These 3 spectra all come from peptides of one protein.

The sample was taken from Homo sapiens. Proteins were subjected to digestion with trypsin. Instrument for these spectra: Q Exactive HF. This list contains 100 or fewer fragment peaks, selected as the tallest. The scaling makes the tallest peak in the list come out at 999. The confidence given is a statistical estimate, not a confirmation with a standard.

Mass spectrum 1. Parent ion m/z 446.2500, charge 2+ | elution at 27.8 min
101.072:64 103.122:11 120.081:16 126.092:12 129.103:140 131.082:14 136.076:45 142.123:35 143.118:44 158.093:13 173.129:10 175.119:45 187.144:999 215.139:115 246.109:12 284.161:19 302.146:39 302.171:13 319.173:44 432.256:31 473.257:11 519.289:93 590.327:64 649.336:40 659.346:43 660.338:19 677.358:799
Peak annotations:
- y1-NH3, 158.093
- y1, 175.119
- a2, 187.144
- b2, 215.139
- internal SAS, 246.109
- b3-H2O, 284.161
- y3-NH3, 302.146
- b3, 302.171
- y3, 319.173
- y4, 432.256
- y5, 519.289
- y6, 590.327
- y7-H2O, 659.346
- y7-NH3, 660.338
- y7, 677.358
Match: TISASLGSR - firm

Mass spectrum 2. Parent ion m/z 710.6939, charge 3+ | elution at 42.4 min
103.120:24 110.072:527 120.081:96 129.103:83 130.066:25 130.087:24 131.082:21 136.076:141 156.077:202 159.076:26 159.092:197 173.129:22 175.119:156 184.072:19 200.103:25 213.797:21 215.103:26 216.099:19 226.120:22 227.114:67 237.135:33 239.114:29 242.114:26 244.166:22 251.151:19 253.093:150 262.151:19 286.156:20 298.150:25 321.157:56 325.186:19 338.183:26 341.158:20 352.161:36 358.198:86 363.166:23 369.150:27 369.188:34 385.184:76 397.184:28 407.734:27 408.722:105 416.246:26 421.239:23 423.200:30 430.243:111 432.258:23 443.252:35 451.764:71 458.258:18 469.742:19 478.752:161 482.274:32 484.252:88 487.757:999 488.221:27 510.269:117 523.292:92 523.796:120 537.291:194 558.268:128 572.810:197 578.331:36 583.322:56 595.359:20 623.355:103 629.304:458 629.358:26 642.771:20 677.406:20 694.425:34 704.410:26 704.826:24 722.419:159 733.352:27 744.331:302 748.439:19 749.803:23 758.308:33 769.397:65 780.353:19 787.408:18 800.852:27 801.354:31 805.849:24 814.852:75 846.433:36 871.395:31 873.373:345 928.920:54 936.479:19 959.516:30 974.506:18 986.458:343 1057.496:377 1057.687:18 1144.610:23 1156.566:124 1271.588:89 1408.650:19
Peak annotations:
- imm H, 110.072
- a2, 131.082
- imm Y, 136.076
- b2, 159.076
- y1, 175.119
- internal DV, 215.103
- internal VH, 237.135
- internal TH, 239.114
- b3-H2O, 242.114
- internal HL, 251.151
- internal HD, 253.093
- y2-NH3, 321.157
- y2, 338.183
- internal VHD, 352.161
- a4, 369.188
- b4, 397.184
- b8-H2O++, 421.239
- internal HDVA, 423.200
- b8++, 430.243
- b9-H2O++, 478.752
- a5, 482.274
- b9++, 487.757
- b5, 510.269
- b10++, 537.291
- y4, 558.268
- b11++, 572.810
- a6, 595.359
- b6, 623.355
- y5, 629.304
- b12++, 629.358
- a7, 694.425
- b7-H2O, 704.410
- y12++, 704.826
- b7, 722.419
- y6, 744.331
- y7, 873.373
- b9, 974.506
- y8, 986.458
- y9, 1057.496
- b11, 1144.610
- y10, 1156.566
- y11, 1271.588
- y12, 1408.650
Match: GTTHLLVHDVALEDAGYYR - firm

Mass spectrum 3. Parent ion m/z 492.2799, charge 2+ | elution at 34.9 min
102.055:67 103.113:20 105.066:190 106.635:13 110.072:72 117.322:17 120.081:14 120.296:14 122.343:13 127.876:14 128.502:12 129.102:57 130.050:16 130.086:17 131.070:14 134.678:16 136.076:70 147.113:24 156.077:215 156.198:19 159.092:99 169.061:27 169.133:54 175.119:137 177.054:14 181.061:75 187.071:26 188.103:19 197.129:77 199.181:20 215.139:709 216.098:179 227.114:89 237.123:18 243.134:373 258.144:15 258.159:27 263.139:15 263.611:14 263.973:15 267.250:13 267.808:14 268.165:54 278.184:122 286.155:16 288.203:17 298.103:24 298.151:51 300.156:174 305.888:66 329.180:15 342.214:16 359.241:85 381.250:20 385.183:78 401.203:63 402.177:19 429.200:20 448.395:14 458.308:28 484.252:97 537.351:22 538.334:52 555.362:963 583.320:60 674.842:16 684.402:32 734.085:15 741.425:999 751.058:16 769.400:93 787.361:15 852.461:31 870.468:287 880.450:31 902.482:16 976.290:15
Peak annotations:
- imm E, 102.055
- internal EG-H2O, 169.061
- internal PV-CO, 169.133
- y1, 175.119
- internal EG, 187.071
- internal PV, 197.129
- a2, 215.139
- b2, 243.134
- internal PVA, 268.165
- y5++, 278.184
- y2, 288.203
- b3, 300.156
- y3-NH3, 342.214
- y3, 359.241
- internal PVAL, 381.250
- a4, 401.203
- b4, 429.200
- y4, 458.308
- y5-NH3, 538.334
- y5, 555.362
- y6, 684.402
- y7, 741.425
- y8-H2O, 852.461
- y8, 870.468
Match: LEGEPVALR - firm

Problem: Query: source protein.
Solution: Interleukin-1 receptor type 2 (IL1R2, P27930).

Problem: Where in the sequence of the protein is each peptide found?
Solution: LEGEPVALR (41-49), GTTHLLVHDVALEDAGYYR (188-206), TISASLGSR (245-253).

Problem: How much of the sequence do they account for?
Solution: 9% of the protein: 37 of 398 residues.